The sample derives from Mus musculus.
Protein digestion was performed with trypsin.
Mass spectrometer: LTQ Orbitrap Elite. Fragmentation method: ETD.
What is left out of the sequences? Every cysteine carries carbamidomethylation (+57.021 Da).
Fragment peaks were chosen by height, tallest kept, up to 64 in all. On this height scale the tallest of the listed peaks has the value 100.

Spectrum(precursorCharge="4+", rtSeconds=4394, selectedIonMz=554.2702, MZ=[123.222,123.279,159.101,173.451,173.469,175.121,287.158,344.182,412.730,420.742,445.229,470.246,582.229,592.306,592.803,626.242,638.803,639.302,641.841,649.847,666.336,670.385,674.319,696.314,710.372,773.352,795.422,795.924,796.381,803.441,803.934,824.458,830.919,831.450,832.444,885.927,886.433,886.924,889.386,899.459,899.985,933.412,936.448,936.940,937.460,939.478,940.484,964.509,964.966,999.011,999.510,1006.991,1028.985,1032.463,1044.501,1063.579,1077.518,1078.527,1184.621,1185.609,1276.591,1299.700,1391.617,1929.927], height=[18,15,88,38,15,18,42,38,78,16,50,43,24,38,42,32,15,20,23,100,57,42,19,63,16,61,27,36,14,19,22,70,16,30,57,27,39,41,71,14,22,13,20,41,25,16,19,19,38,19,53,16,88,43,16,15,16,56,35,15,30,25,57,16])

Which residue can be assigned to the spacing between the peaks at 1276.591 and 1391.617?
The interval measures 115.026 and matches aspartate (D), residue mass 115.027.

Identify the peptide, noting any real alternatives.
(pyro)-QCEAHLGHVFPDGPKPTGQR
Confidence: 0.99
Alternative assignments: none

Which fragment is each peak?
175.121  y1
159.101  z1
287.158  z2
344.182  z3
445.229  z4
670.385  z6
824.458  z8
412.730  z8²⁺
939.478  z9
470.246  z9²⁺
592.306  z11²⁺
641.841  z12²⁺
710.372  z13²⁺
795.422  z15²⁺
899.459  z17²⁺
626.242  c5
933.412  c8
1032.463  c9
1276.591  c11
638.803  c11²⁺
1391.617  c12
696.314  c12²⁺
773.352  c14²⁺
885.927  c16²⁺
936.448  c17²⁺
964.966  c18²⁺
1028.985  c19²⁺
940.484  z9+H
592.803  z11²⁺ 13C
639.302  c11²⁺ 13C
795.924  z15²⁺ 13C
886.433  c16²⁺ 13C